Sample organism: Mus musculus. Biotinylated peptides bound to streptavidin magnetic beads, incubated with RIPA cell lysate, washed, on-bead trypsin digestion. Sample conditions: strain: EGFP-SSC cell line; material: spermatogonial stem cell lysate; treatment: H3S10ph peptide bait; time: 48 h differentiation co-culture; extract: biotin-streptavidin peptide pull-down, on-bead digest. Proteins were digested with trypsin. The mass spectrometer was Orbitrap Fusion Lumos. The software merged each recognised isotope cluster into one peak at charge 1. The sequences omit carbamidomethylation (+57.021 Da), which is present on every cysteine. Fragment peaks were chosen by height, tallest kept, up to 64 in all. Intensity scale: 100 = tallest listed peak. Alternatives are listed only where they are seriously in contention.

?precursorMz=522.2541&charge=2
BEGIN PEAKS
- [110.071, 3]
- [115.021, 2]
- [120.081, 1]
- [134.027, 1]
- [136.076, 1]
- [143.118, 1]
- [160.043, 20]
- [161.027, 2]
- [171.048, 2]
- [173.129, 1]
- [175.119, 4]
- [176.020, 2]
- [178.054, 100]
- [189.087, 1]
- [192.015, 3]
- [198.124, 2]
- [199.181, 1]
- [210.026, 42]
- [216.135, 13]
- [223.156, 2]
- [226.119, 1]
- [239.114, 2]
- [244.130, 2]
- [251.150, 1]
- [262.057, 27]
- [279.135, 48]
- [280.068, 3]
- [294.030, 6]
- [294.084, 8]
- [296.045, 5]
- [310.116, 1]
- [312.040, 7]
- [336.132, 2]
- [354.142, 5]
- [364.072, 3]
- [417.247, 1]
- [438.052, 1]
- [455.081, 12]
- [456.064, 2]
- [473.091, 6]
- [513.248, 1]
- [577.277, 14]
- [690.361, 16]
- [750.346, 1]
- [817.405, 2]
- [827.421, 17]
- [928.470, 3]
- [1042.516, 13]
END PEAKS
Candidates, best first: {"DTHICLER": "90%"}
Modifications: only the fixed ones | Elemental formula: C42H70N14O15S | Monoisotopic mass: 1042.4866 Da | Error: +6.8 ppm | Explained intensity: 16% | Bonds covered: 6 of 7 | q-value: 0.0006 | Source protein: WD repeat-containing protein 43 (Wdr43, Q6ZQL4) | Protein positions: 367-374 | Taxon: Mus musculus | Precursor neutral mass: 1042.494 Da | Order taken from the database: L6-E7
Explained peaks:
ion	m/z
y6	827.421
y5	690.361
y4	577.277
b3	354.142
y1	175.119
Imm-H	110.071
y7	928.470
b3-H2O	336.132
parent-H2O++	513.248
a2	189.087
y3	417.247